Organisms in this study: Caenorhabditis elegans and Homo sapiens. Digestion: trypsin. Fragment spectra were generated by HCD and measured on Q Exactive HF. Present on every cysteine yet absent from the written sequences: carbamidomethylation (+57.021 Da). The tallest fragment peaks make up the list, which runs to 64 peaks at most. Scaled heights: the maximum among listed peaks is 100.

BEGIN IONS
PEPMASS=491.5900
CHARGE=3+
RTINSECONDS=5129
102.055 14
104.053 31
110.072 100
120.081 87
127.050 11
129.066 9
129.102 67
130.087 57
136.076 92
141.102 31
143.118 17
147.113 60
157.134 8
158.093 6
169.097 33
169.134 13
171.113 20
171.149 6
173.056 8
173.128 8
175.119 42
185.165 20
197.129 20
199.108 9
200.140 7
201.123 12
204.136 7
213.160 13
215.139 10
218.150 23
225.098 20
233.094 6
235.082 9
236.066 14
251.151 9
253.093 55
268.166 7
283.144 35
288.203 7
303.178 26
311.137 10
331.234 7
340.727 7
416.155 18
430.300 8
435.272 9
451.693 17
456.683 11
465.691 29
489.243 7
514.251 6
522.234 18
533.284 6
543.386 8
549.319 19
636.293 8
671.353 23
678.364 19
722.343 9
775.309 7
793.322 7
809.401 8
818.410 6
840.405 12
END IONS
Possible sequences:
  DHYFETHLVIAK (confidence 0.99)
Mods: none
Elemental formula: C69H101N17O19
Monoisotopic mass: 1471.7460 Da
Matched intensity: 63%
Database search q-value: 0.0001
Protein match: MOG interacting and ectopic P-granules protein 1 (mep-1, Q21502)
Organism: Caenorhabditis elegans
Stretches of unproven order: D1-H2, F4-T6
Fragment ions:
102.055 → immonium E
110.072 → immonium H
120.081 → immonium F
127.050 → b2 2+
129.102 → y1-H2O
130.087 → y1-NH3
136.076 → immonium Y
147.113 → y1
185.165 → internal LV-CO
200.140 → y2-H2O
201.123 → y2-NH3
213.160 → internal LV
218.150 → y2
225.098 → a2
235.082 → b2-H2O
251.151 → internal HL
253.093 → b2
283.144 → internal YF-CO
311.137 → internal YF
331.234 → y3
340.727 → y6 2+
416.155 → b3
430.300 → y4
456.683 → b7-H2O 2+
465.691 → b7 2+
522.234 → b8 2+
543.386 → y5
775.309 → b6-H2O
793.322 → b6